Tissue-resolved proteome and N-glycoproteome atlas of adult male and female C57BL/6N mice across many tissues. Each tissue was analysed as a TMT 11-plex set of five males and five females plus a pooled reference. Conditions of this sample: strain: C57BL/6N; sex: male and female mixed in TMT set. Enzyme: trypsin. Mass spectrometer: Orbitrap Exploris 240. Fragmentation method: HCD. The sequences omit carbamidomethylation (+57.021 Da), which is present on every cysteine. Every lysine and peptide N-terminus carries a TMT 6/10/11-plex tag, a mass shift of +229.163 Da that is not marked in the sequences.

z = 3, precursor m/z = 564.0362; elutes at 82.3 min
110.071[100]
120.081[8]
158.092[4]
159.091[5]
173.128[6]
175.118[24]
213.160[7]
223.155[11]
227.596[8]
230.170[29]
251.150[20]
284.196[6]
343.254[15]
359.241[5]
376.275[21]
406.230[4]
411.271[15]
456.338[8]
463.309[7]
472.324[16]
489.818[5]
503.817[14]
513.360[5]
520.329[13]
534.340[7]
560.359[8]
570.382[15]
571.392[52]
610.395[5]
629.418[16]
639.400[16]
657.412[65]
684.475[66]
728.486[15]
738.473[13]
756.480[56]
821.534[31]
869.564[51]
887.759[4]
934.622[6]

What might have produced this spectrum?
ILGGSVLHLVLALR
Conf.: confident, 99%
Close rivals: nothing close

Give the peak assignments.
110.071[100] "immonium H"
120.081[8] "unassigned"
158.092[4] "y1-NH3+"
159.091[5] "unassigned"
173.128[6] "unassigned"
175.118[24] "y1+"
213.160[7] "int(VL)"
223.155[11] "int(LH-CO)"
227.596[8] "unassigned"
230.170[29] "whole tag"
251.150[20] "int(LH)"
284.196[6] "int(VLA)"
343.254[15] "b1+"
359.241[5] "y3+"
376.275[21] "unassigned"
406.230[4] "unassigned"
411.271[15] "y7++"
456.338[8] "b2+"
463.309[7] "unassigned"
472.324[16] "y4+"
489.818[5] "unassigned"
503.817[14] "b8++"
513.360[5] "b3+"
520.329[13] "unassigned"
534.340[7] "unassigned"
560.359[8] "b9++"
570.382[15] "b4+"
571.392[52] "y5+"
610.395[5] "unassigned"
629.418[16] "a5+"
639.400[16] "b5-H2O+"
657.412[65] "b5+"
684.475[66] "y6+"
728.486[15] "a6+"
738.473[13] "b6-H2O+"
756.480[56] "b6+"
821.534[31] "y7+"
869.564[51] "b7+"
887.759[4] "unassigned"
934.622[6] "y8+"